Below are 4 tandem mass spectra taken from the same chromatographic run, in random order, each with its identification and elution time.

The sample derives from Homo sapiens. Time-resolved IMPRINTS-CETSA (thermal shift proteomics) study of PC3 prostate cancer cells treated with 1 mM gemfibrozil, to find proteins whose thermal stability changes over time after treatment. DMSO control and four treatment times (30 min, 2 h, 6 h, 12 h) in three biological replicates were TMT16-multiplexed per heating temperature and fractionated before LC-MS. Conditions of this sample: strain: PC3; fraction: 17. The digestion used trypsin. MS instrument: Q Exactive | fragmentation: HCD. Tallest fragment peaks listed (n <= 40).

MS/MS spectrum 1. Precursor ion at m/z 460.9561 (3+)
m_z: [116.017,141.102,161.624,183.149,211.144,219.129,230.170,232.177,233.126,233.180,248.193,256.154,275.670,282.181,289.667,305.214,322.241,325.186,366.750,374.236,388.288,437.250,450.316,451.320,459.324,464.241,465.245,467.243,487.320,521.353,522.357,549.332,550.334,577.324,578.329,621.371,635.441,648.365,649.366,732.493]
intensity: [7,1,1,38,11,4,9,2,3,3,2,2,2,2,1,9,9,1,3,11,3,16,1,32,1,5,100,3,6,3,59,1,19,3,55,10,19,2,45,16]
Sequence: (+304.21)-MAAAPALK(+304.21)
ID confidence: 85%
Other contenders: something else (15%)
Peak labels: internal PAL (282.181), tag ion (305.214), y4++ (366.750), y1+ (451.320), a3+ (550.334), b3+ (578.329), a4+ (621.371), y3+ (635.441), b4+ (649.366), y4+ (732.493)
Retention time: 48.1 min

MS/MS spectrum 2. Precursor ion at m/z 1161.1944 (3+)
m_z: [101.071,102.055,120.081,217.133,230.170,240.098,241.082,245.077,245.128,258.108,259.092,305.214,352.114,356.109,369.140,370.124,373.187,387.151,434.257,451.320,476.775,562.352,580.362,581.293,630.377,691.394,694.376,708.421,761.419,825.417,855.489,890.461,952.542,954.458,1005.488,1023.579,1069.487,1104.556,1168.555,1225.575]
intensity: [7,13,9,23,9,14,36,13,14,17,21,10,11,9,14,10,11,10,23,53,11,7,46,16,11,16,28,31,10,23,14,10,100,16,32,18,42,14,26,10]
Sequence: (+304.21)-EM(+15.99)LMEDVGSEEEQEEEDEAPFQEK(+304.21)
ID confidence: 99%
Other contenders: n/a
Peak labels: immonium Q (101.071), immonium E (102.055), immonium F (120.081), internal PF-CO (217.133), internal EQ-H2O (240.098), internal EE-H2O (241.082), internal ED (245.077), internal PF (245.128), internal EQ (258.108), internal EE (259.092), tag ion (305.214), internal EEQ-H2O (369.140), internal PFQ (373.187), internal EEQ (387.151), b1+ (434.257), y1+ (451.320), y5++ (476.775), y2-H2O+ (562.352), y2+ (580.362), b2+ (581.293), b3-CH4SO+ (630.377), y3-NH3+ (691.394), b3+ (694.376), y3+ (708.421), b4-CH4SO+ (761.419), b4+ (825.417), y4+ (855.489), b5-CH4SO+ (890.461), y5+ (952.542), b5+ (954.458), b6-CH4SO+ (1005.488), y6+ (1023.579), b6+ (1069.487), b7-CH4SO+ (1104.556), b7+ (1168.555), b8+ (1225.575)
Retention time: 59.9 min

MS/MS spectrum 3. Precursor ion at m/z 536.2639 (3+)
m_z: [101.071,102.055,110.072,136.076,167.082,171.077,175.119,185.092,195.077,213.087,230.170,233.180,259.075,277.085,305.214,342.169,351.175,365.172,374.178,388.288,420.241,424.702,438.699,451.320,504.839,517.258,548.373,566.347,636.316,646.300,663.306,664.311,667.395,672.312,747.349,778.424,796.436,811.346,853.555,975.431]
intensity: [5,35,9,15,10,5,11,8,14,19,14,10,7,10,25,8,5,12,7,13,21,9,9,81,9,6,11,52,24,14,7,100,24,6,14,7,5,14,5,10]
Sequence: (+304.21)-DDEM(+15.99)ETDK(+304.21)
ID confidence: 99%
Other contenders: n/a
Peak labels: immonium E (102.055), internal EM(+15.99)-H2O (259.075), internal EM(+15.99) (277.085), tag ion (305.214), b1+ (420.241), y1+ (451.320), b2-H2O+ (517.258), y2+ (566.347), a3+ (636.316), b3-H2O+ (646.300), b3+ (664.311), y3+ (667.395), b4-CH4SO+ (747.349), y4-H2O+ (778.424), y4+ (796.436), b4+ (811.346)
Retention time: 30.0 min

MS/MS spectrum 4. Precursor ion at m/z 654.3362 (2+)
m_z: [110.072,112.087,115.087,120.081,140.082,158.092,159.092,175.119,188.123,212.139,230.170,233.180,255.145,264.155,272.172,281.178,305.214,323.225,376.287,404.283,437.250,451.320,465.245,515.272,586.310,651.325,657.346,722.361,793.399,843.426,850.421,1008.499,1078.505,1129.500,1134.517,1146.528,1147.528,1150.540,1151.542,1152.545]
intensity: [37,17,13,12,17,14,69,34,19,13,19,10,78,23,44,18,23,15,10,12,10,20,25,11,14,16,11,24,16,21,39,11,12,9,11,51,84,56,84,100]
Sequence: (+304.21)-C(+57.02)WAAGWPR
ID confidence: 99%
Other contenders: n/a
Peak labels: immonium R-NH3 (112.087), y1-NH3+ (158.092), immonium W (159.092), y1+ (175.119), y2-NH3+ (255.145), y2+ (272.172), tag ion (305.214), a1+ (437.250), b1+ (465.245), y4+ (515.272), y5+ (586.310), b2+ (651.325), y6+ (657.346), b3+ (722.361), b4+ (793.399), y7+ (843.426), b5+ (850.421)
Retention time: 50.6 min